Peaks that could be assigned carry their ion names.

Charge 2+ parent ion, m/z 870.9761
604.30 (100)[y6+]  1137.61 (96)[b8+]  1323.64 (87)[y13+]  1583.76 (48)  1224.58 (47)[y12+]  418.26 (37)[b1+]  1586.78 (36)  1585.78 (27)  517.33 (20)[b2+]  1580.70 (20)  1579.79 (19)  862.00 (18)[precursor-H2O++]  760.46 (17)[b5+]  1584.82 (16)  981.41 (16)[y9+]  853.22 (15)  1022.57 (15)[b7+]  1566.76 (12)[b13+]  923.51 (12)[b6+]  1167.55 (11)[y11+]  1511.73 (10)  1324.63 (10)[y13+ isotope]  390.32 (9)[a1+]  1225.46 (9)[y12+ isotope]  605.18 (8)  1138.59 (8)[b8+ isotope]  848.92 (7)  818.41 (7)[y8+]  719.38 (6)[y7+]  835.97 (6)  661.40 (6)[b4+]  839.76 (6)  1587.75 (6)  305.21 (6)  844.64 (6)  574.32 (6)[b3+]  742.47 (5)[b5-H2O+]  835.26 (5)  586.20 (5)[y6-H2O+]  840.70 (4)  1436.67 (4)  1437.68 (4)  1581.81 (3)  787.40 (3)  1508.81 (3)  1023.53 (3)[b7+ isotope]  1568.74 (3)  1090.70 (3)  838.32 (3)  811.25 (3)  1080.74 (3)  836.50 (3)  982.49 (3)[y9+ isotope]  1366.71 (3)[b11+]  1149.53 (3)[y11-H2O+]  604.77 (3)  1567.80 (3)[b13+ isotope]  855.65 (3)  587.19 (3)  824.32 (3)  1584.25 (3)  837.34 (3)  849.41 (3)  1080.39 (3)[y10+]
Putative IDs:
- [+304.2071]-IVGSVYVDGTAAER (firm)
Modifications: a TMTpro tag on the N-terminus; Chemical formula: C70[13C]7H126N18[15N]2O25; Precursor mass error: -0.1 ppm; Protein match: TraB protein (KY5_2571, A0A291Q7A6); Position in protein: 618-631; Organism: Streptomyces formicae; Observed mass: 1739.938 Da; Residues the ladder does not order: G9-A11, A12-E13

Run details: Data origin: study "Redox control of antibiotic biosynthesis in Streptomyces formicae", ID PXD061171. The analysed material came from Streptomyces formicae. Sample details: material: whole-cell biomass; medium: SFM agar; time: 5 days growth. The digestion used trypsin. MS/MS on Orbitrap Eclipse, fragmentation by CID. Expect fragment mass errors of up to 0.5 m/z.